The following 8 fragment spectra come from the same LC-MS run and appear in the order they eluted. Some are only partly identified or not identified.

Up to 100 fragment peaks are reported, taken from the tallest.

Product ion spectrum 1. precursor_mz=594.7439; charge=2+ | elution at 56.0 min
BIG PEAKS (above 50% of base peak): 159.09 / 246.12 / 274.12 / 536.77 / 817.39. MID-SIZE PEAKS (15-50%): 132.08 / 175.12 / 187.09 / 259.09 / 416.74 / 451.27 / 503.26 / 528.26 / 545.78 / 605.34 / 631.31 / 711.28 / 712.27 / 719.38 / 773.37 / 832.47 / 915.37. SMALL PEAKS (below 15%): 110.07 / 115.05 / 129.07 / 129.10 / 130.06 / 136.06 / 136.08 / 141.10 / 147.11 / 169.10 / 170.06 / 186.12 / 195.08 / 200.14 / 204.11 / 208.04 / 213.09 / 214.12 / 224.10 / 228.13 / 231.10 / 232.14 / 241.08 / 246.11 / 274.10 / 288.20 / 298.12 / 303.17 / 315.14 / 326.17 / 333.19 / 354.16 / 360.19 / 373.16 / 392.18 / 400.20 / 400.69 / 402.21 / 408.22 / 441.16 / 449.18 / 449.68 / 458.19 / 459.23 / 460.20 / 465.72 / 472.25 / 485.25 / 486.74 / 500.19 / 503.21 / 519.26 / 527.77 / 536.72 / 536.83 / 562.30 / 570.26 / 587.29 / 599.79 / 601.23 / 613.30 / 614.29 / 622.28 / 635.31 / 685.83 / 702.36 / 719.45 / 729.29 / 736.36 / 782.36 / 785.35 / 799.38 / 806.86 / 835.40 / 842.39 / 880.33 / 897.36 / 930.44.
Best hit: SWWQTS[+79.9663]TGR (probable, 95%)
Intensity explained: 39%
Protein: Lipid A deacylase PagL (pagL, Q9HVD1)
Organism: Pseudomonas aeruginosa
Precursor neutral mass: 1187.473 Da
Labelled peaks: 246.12 is a2, 274.12 is b2, 159.09 is imm(W), 817.39 is y7-H3PO4, 915.37 is y7, 503.26 is y5-H3PO4, 175.12 is y1, 631.31 is y6-H3PO4, 712.27 is y6-NH3, 711.28 is y6-H2O, 601.23 is y5, 458.19 is y7²⁺, 333.19 is y3, 402.21 is y4-H3PO4, 449.68 is y7-NH3²⁺, 449.18 is y7-H2O²⁺, 500.19 is y4, 232.14 is y2, 897.36 is y7-H2O, 460.20 is b3, 729.29 is y6

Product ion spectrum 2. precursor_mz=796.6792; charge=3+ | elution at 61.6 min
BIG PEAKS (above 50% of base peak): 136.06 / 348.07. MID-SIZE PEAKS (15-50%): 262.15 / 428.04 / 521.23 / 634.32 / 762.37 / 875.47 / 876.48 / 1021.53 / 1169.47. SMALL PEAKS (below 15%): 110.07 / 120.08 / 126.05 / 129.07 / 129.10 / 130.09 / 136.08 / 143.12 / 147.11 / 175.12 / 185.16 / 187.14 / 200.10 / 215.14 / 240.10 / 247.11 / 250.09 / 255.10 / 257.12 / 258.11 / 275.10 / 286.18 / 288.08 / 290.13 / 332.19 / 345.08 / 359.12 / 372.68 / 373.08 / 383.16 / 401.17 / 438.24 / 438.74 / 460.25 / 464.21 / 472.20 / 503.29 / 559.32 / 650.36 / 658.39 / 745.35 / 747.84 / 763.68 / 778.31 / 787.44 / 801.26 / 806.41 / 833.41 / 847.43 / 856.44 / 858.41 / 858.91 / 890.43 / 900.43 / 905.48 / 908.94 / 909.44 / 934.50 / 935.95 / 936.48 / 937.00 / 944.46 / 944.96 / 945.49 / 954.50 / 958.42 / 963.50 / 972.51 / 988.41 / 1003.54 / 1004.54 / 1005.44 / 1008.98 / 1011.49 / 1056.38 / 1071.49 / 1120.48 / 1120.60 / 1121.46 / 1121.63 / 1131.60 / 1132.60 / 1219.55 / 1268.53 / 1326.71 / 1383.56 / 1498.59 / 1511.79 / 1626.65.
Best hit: [+42.0106]-SY[+79.9663]YQHPSAIVDDGAQIGSDSR (uncertain, 45%); [+42.0106]-S[+79.9663]YYQHPSAIVDDGAQIGSDSR (uncertain, 40%); [+42.0106]-SYY[+79.9663]QHPSAIVDDGAQIGSDSR (outside chance, 15%)
Protein: UDP-2-acetamido-3-amino-2,3-dideoxy-D-glucuronate N-acetyltransferase (wbpD, G3XD01)
Organism: Pseudomonas aeruginosa
Precursor neutral mass: 2387.016 Da
Labelled peaks for the leading candidate: 521.23 is y5, 634.32 is y6, 1169.47 is b9, 762.37 is y7, 262.15 is y2, 1056.38 is b8, 1120.48 is y11, 1268.53 is b10, 890.43 is y9, 345.08 is a2, 175.12 is y1, 778.31 is b13²⁺, 464.21 is y4, 801.26 is b5, 288.08 is internal-DDG, 373.08 is b2, 110.07 is imm(H), 1626.65 is b14, 745.35 is y7-NH3, 833.41 is y8, 136.08 is imm(Y), 1219.55 is y12, 372.68 is y7-H2O²⁺, 1383.56 is b11, 257.12 is internal-GAQ, 359.12 is internal-DDGA, 1498.59 is b12

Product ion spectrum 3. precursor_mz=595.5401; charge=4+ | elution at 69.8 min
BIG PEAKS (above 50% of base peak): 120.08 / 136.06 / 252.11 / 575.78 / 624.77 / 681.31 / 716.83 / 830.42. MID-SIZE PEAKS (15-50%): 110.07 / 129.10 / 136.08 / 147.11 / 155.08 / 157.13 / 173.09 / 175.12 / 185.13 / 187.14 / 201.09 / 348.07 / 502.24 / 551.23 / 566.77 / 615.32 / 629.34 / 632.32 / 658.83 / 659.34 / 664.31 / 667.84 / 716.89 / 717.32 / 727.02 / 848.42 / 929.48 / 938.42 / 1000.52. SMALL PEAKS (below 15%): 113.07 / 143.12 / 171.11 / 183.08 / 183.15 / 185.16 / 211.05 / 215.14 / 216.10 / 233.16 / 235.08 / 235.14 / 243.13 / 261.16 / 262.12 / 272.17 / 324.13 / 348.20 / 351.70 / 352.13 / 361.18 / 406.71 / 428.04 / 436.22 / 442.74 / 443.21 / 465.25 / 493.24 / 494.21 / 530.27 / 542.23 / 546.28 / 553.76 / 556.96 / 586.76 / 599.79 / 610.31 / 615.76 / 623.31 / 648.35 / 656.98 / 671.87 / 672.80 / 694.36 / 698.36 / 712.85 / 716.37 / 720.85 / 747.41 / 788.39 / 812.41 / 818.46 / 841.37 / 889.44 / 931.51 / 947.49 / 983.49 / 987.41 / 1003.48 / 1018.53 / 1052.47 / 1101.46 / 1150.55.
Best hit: EAPLHVSNVAIFNTET[+79.9663]SKADR (favoured, 65%); EAPLHVSNVAIFNTETS[+79.9663]KADR (outside chance, 25%)
Protein: Large ribosomal subunit protein uL24 (rplX, Q9HWE6)
Organism: Pseudomonas aeruginosa
Precursor neutral mass: 2378.131 Da
Labelled peaks for the leading candidate: 830.42 is b8-H2O, 624.77 is y10²⁺, 681.31 is y11²⁺, 120.08 is imm(F), 575.78 is y10-H3PO4²⁺, 716.83 is y12²⁺, 929.48 is b9-H2O, 110.07 is imm(H), 173.09 is a2, 632.32 is y11-H3PO4²⁺, 175.12 is y1, 157.13 is internal-AI-CO, 551.23 is y9²⁺, 667.84 is y12-H3PO4²⁺, 1000.52 is b10-H2O, 629.34 is b6-H2O, 659.34 is y6-H3PO4, 201.09 is b2, 185.13 is internal-AI, 727.02 is y19³⁺, 502.24 is y9-H3PO4²⁺, 848.42 is b8, 716.37 is b7-H2O, 183.08 is b2-H2O, 233.16 is internal-IF-CO, 530.27 is b5-H2O, 615.76 is y10-H2O²⁺, 648.35 is internal-PLHVSN, 494.21 is y8²⁺, 1003.48 is y9-H3PO4, 262.12 is internal-FN, 465.25 is b9-H2O²⁺, 889.44 is y8-H3PO4, 987.41 is y8, 1018.53 is b10, 656.98 is y17³⁺, 261.16 is internal-IF, 788.39 is y7-H3PO4, 1101.46 is y9, 947.49 is b9, 348.20 is internal-PLH, 672.80 is y11-NH3²⁺, 361.18 is y3, 143.12 is internal-VA-CO, 216.10 is internal-NT, 1150.55 is y10-H3PO4, 171.11 is internal-VA, 542.23 is y9-H2O²⁺

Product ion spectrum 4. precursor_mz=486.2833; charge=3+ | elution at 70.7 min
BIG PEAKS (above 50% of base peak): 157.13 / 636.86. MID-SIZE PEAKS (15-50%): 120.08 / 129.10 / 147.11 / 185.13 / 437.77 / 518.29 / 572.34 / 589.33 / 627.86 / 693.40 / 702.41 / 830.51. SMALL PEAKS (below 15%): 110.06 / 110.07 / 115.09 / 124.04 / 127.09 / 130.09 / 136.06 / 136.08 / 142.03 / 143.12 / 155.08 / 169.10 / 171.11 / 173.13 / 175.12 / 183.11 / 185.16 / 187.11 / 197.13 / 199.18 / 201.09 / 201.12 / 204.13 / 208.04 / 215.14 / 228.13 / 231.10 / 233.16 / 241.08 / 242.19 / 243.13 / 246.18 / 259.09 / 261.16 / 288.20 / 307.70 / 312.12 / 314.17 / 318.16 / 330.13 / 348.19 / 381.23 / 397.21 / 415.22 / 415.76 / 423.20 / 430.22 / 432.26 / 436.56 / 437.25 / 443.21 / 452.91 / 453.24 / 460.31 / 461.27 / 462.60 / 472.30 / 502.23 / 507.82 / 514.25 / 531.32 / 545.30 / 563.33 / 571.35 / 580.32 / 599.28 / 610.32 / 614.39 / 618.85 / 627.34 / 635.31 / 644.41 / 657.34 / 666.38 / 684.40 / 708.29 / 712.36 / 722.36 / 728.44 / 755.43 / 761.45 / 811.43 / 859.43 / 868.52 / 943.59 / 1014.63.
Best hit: ALEEAIKLAGLSGGK (secure, 99%)
Intensity explained: 70%
Protein: UspA domain-containing protein (PA3309, Q9HYT5)
Organism: Pseudomonas aeruginosa
Precursor neutral mass: 1455.828 Da
Labelled peaks: 157.13 is a2, 636.86 is y13²⁺, 185.13 is b2, 129.10 is y1-H2O, 627.86 is y13-H2O²⁺, 702.41 is y8, 830.51 is y9, 572.34 is y12²⁺, 589.33 is y7, 518.29 is y6, 147.11 is y1, 693.40 is y14²⁺, 330.13 is internal-EEA, 348.19 is y4, 507.82 is y11²⁺, 563.33 is y12-H2O²⁺, 261.16 is y3, 415.76 is y9²⁺, 130.09 is y1-NH3, 243.13 is internal-LE, 259.09 is internal-EE, 472.30 is y10²⁺, 143.12 is internal-GL-CO, 215.14 is internal-LE-CO, 943.59 is y10, 312.12 is internal-EEA-H2O, 204.13 is y2, 684.40 is y8-H2O, 201.12 is internal-LS, 443.21 is b4, 1014.63 is y11, 173.13 is internal-LS-CO, 241.08 is internal-EE-H2O, 461.27 is y5, 242.19 is internal-IK, 618.85 is b13-NH3²⁺, 314.17 is b3, 514.25 is b5, 201.09 is internal-EA, 627.34 is b6, 231.10 is internal-EE-CO, 755.43 is b7, 171.11 is internal-GL, 462.60 is y14³⁺, 187.11 is y2-NH3, 183.11 is internal-LS-H2O, 868.52 is b8

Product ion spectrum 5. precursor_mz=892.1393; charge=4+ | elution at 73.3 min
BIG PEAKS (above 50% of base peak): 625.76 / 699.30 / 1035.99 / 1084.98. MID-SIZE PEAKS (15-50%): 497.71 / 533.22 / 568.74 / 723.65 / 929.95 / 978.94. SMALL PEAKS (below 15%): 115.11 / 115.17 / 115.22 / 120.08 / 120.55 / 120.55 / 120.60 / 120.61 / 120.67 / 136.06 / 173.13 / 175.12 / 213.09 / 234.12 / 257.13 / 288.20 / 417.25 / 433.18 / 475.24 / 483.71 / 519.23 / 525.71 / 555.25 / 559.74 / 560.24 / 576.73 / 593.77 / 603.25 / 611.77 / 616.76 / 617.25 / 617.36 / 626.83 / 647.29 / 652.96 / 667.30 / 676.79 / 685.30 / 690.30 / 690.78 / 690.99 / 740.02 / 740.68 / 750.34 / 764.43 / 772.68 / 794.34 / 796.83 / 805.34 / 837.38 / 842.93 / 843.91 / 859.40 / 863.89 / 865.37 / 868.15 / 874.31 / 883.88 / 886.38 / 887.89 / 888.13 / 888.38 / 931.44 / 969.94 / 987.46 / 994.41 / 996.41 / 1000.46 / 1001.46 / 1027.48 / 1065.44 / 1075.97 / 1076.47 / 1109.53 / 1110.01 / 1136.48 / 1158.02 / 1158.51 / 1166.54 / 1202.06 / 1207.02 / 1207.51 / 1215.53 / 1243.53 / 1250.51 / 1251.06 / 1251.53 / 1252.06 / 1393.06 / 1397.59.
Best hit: TVHHM[+15.9949]QDEAANFPDPADRAS[+79.9663]QEEEFSLELR (probable, 95%)
Intensity explained: 80%
Protein: RNA polymerase-binding transcription factor DksA (dksA, G3XD14)
Organism: Pseudomonas aeruginosa
Precursor neutral mass: 3564.528 Da
Labelled peaks: 1084.98 is y18²⁺, 625.76 is b11²⁺, 699.30 is b12²⁺, 1035.99 is y18-H3PO4²⁺, 978.94 is y16²⁺, 533.22 is b9²⁺, 568.74 is b10²⁺, 723.65 is y18³⁺, 929.95 is y16-H3PO4²⁺, 497.71 is b8²⁺, 1250.51 is b11, 120.08 is imm(F), 1397.59 is b12, 1136.48 is b10, 1158.51 is y19²⁺, 772.68 is y19³⁺, 1215.53 is y20²⁺, 1166.54 is y20-H3PO4²⁺, 433.18 is b7²⁺, 994.41 is b8, 652.96 is y16³⁺, 987.46 is y17-H3PO4²⁺, 1207.51 is y20-NH3²⁺+i, 1065.44 is b9, 888.13 is precursor-NH3⁴⁺+i, 796.83 is b14-NH3²⁺, 888.38 is precursor-NH3⁴⁺+2i, 865.37 is b7, 1076.47 is y18-NH3²⁺, 213.09 is internal-PD, 690.78 is b12-NH3²⁺, 617.36 is y5, 1109.53 is y19-H3PO4²⁺, 288.20 is y2, 764.43 is y6, 837.38 is y13²⁺, 616.76 is b11-H2O²⁺, 1075.97 is y18-H2O²⁺, 173.13 is a2, 1207.02 is y20-NH3²⁺, 886.38 is y14-NH3²⁺, 560.24 is b10-H2O²⁺+i, 559.74 is b10-H2O²⁺, 750.34 is b6, 690.30 is b12-H2O²⁺, 617.25 is b11-NH3²⁺, 1251.06 is y21²⁺, 417.25 is y3, 1202.06 is y21-H3PO4²⁺, 969.94 is y16-H2O²⁺, 475.24 is b4, 887.89 is precursor-NH3⁴⁺, 805.34 is b14²⁺, 175.12 is y1, 257.13 is internal-AAN

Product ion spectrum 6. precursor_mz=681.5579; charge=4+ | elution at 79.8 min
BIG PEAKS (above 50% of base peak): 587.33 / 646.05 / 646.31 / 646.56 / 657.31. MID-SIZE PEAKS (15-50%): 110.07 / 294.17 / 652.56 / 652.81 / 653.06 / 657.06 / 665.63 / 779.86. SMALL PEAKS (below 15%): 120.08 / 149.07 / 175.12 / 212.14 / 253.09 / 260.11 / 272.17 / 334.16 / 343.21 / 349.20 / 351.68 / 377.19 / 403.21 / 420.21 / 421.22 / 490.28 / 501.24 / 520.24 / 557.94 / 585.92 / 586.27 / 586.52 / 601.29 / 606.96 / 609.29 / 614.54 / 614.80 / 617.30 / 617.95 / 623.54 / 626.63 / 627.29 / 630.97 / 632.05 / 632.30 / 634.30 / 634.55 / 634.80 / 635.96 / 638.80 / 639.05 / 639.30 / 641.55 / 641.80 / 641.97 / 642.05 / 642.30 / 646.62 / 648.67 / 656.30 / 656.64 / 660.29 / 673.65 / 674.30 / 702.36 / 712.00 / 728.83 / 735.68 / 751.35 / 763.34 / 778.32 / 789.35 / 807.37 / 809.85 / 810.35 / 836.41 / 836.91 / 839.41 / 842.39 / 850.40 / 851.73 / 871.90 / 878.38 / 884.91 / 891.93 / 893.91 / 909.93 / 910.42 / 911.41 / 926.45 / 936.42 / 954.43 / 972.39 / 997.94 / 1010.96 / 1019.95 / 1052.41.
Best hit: T[+79.9663]SLHADEAFLGHYQFSHDPFAPR (favoured, 70%); TS[+79.9663]LHADEAFLGHYQFSHDPFAPR (outside chance, 30%)
Protein: SPOR domain-containing protein (PA5037, Q9HUD4)
Organism: Pseudomonas aeruginosa
Precursor neutral mass: 2722.202 Da
Labelled peaks for the leading candidate: 587.33 is y5, 657.31 is precursor-H3PO4⁴⁺+i, 657.06 is precursor-H3PO4⁴⁺, 110.07 is imm(H), 294.17 is y5²⁺, 779.86 is y13²⁺, 674.30 is y11-NH3²⁺, 120.08 is imm(F), 735.68 is y19³⁺, 586.52 is y20⁴⁺+i, 702.36 is y6, 586.27 is y20⁴⁺, 836.91 is y14²⁺+i, 836.41 is y14²⁺, 501.24 is y12³⁺, 420.21 is y7²⁺, 520.24 is y13³⁺, 751.35 is y12²⁺, 712.00 is y18³⁺, 557.94 is y14³⁺, 614.54 is y21⁴⁺, 490.28 is y4, 909.93 is y15²⁺, 954.43 is b9-H3PO4, 343.21 is y3, 421.22 is b4-H3PO4, 893.91 is b16-H3PO4²⁺, 351.68 is y6²⁺, 601.29 is y10²⁺, 272.17 is y2, 926.45 is y8, 839.41 is y7, 1019.95 is b18-H3PO4²⁺, 175.12 is y1, 606.96 is y15³⁺, 807.37 is b8-H3PO4, 614.80 is y21⁴⁺+i, 673.65 is y17³⁺, 1052.41 is b9, 850.40 is b15-H3PO4²⁺

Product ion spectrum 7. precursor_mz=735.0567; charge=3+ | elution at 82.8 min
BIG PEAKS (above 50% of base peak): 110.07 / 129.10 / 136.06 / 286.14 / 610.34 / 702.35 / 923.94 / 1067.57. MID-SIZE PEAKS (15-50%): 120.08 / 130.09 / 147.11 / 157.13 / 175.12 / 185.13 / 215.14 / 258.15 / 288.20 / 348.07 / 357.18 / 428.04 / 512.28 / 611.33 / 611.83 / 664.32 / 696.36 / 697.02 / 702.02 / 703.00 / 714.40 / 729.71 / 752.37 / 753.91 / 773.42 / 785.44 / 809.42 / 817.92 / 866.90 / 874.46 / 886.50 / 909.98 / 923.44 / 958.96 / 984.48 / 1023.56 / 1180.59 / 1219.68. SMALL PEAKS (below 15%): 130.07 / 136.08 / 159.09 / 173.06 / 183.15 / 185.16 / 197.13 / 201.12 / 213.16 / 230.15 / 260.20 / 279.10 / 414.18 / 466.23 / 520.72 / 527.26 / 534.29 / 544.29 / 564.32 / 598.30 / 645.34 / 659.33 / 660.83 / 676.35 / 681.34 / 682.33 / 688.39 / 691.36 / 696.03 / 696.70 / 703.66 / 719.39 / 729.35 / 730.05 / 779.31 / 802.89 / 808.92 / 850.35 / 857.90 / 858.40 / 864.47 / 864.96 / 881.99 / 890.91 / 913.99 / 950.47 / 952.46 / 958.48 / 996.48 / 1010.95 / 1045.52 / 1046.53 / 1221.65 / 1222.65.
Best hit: [-17.0265]-QDLTKQMGVPVHINIEEIR (secure, 99%)
Intensity explained: 24%
Protein: Small ribosomal subunit protein uS3 (rpsC, Q9HWE1)
Organism: Pseudomonas aeruginosa
Precursor neutral mass: 2202.148 Da
Labelled peaks: 610.34 is y10²⁺, 110.07 is imm(H), 773.42 is y6, 175.12 is y1, 886.50 is y7, 357.18 is internal-NIE, 512.28 is y8²⁺, 809.42 is y14-NH3²⁺, 288.20 is y2, 1180.59 is b11, 753.91 is y13²⁺, 1023.56 is y8, 984.48 is b9, 1219.68 is y10, 659.33 is b12²⁺, 688.39 is y12²⁺, 881.99 is y15²⁺, 808.92 is y14-H2O²⁺, 958.48 is b17²⁺

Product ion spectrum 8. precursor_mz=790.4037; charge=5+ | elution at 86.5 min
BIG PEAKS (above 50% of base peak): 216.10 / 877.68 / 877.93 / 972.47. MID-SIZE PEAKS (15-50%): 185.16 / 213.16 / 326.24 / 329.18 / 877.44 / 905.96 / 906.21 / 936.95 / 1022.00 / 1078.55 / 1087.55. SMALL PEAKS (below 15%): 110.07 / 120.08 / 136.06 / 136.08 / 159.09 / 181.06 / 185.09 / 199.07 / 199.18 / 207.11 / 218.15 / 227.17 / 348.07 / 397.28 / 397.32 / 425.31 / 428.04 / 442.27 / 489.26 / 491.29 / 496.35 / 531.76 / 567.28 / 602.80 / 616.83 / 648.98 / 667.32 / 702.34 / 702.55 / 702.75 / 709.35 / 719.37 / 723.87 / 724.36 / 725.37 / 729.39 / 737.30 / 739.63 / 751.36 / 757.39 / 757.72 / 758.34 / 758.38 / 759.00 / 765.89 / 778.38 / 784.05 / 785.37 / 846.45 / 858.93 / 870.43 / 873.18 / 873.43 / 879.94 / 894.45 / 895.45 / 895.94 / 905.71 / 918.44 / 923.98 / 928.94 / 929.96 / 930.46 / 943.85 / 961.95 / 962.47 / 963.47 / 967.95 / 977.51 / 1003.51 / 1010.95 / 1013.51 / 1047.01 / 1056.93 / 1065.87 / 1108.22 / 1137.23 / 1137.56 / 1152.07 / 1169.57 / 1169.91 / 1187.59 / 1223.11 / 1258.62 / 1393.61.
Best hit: SQILPSQDELLAHAAAEPAFAAWLQGHGPLQHSAETR (probable, 90%)
Intensity explained: 21%
Protein: Xylulose 5-phosphate/Fructose 6-phosphate phosphoketolase N-terminal domain-containing protein (PA3613, Q9HY13)
Organism: Pseudomonas aeruginosa
Precursor neutral mass: 3946.982 Da
Labelled peaks: 216.10 is b2, 329.18 is b3, 1087.55 is y20²⁺, 1169.91 is y33³⁺+i, 442.27 is b4, 1137.56 is y32³⁺+i, 725.37 is y20³⁺, 120.08 is imm(F), 709.35 is y13²⁺, 930.46 is y17²⁺+i, 765.89 is y14²⁺, 1258.62 is y24²⁺, 858.93 is y15²⁺, 1169.57 is y33³⁺, 894.45 is y16²⁺, 1223.11 is y23²⁺, 159.09 is imm(W), 929.96 is y17²⁺, 1187.59 is y22²⁺, 199.07 is b2-NH3, 1152.07 is y21²⁺, 1003.51 is y18²⁺, 110.07 is imm(H), 1137.23 is y32³⁺, 1108.22 is y31³⁺

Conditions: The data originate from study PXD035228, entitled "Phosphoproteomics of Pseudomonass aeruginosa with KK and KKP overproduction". Sample organism: Pseudomonas aeruginosa PAO1. Experimental condition: strain: PAO1; genotype: overexpression of pfkA-pfkB-pfpC (KKP) from pHERD20T; treatment: L-arabinose induction; medium: LB with ampicillin. Cleaved with trypsin. Spectra were acquired by HCD fragmentation; the instrument was Q Exactive HF.